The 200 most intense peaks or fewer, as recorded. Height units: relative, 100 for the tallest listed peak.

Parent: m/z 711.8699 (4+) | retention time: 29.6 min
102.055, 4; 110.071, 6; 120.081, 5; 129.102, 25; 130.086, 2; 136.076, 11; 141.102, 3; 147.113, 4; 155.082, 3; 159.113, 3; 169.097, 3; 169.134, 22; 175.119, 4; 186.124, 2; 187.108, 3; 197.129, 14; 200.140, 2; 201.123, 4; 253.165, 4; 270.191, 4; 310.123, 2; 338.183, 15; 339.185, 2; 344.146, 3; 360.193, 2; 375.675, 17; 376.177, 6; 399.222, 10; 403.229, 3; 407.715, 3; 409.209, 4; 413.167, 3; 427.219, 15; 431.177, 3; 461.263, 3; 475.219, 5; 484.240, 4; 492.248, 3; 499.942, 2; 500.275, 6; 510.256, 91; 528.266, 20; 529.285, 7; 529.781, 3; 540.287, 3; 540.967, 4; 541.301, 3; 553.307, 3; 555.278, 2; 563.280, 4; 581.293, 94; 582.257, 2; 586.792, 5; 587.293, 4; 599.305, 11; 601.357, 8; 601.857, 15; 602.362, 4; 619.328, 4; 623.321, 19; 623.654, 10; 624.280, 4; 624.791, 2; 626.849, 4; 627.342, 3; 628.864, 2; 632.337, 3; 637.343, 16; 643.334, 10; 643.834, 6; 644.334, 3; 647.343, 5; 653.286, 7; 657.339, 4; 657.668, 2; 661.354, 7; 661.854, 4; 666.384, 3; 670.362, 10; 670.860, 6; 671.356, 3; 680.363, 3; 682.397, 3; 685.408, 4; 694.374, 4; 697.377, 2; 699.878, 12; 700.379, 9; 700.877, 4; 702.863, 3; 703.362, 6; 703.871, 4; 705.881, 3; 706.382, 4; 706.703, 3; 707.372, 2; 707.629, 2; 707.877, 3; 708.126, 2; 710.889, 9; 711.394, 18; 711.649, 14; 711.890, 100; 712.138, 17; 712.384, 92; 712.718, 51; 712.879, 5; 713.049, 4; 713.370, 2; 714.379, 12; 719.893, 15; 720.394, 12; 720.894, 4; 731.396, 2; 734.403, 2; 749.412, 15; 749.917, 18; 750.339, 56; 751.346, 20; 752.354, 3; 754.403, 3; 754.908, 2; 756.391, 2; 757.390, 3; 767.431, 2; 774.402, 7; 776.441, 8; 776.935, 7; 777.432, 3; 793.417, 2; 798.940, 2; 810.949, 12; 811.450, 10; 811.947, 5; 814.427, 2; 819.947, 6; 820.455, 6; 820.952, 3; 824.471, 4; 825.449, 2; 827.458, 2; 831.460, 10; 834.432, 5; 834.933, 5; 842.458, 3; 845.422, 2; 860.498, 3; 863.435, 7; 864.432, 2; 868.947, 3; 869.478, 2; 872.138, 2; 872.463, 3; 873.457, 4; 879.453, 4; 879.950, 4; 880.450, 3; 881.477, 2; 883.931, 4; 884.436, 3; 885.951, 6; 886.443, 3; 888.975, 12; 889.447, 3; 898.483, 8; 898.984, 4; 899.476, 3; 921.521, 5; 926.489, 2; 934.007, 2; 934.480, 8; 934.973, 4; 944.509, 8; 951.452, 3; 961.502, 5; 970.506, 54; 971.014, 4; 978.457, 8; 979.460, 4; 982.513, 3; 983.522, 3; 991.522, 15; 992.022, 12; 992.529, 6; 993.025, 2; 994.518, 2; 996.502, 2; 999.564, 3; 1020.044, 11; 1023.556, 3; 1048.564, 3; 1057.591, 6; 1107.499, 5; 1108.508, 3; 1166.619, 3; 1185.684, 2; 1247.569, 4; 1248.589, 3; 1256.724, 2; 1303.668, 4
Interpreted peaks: 175.12 -> y(1), 338.18 -> y(2), 582.26 -> y(4), 653.29 -> y(5), 750.34 -> y(6), 375.68 -> y(6)^2, 863.44 -> y(7), 978.46 -> y(8), 1107.50 -> y(9), 270.19 -> b(2), 619.33 -> b(5), 1023.56 -> b(8), 626.85 -> b(11)^2, 670.36 -> b(12)^2, 719.89 -> b(13)^2, 776.44 -> b(14)^2, 819.95 -> b(15)^2, 869.48 -> b(16)^2, 934.01 -> b(17)^2, 991.52 -> b(18)^2, 661.35 -> b(18)^3, 731.40 -> b(20)^3, 845.42 -> y(7)-18, 253.17 -> b(2)-17, 767.43 -> b(14)-18^2, 810.95 -> b(15)-18^2, 860.50 -> b(16)-18^2, 982.51 -> b(18)-18^2, 707.37 -> parent-18^4, 344.15 -> int VED, 413.17 -> int PAED, 431.18 -> int SVED, 102.06 -> E immonium, 110.07 -> H immonium, 136.08 -> Y immonium, 339.19 -> y(2) iso1, 376.18 -> y(6)^2 iso1, 670.86 -> b(12)^2 iso1, 671.36 -> b(12)^2 iso2, 707.63 -> parent-18^4 iso1, 707.88 -> parent-18^4 iso2, 708.13 -> parent-18^4 iso3, 720.39 -> b(13)^2 iso1, 720.89 -> b(13)^2 iso2, 751.35 -> y(6) iso1, 752.35 -> y(6) iso2, 811.45 -> b(15)-18^2 iso1, 811.95 -> b(15)-18^2 iso2, 820.46 -> b(15)^2 iso1, 820.95 -> b(15)^2 iso2, 864.43 -> y(7) iso1, 979.46 -> y(8) iso1, 992.02 -> b(18)^2 iso1, 992.53 -> b(18)^2 iso2, 993.03 -> b(18)^2 iso3, 1108.51 -> y(9) iso1
Candidate: LRPHDKYLSAASVISVEDIPAEDYR
Probability: 0.99
Modifications: none
Molecular formula: C126H198N34O41
Precursor error: +1.8 ppm
Matched intensity: 24%
Cleavages seen: 16 of 24
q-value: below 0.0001
Source protein: Transcription termination factor Rho (rho, B2UR37)
Stretches of unproven order: L1-R2, P3-D5, K6-L8, S9-A11, E22-D23

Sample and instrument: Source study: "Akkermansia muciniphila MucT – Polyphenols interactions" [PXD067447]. The sample was prepared from Akkermansia muciniphila ATCC BAA-835. Sample conditions: strain: MucT (ATCC BAA-835); material: cells; medium: basal medium; treatment: vehicle control; time: 21 h. The proteins underwent trypsin digestion. The mass spectrometer used was Orbitrap Exploris 480, with HCD as the fragmentation method.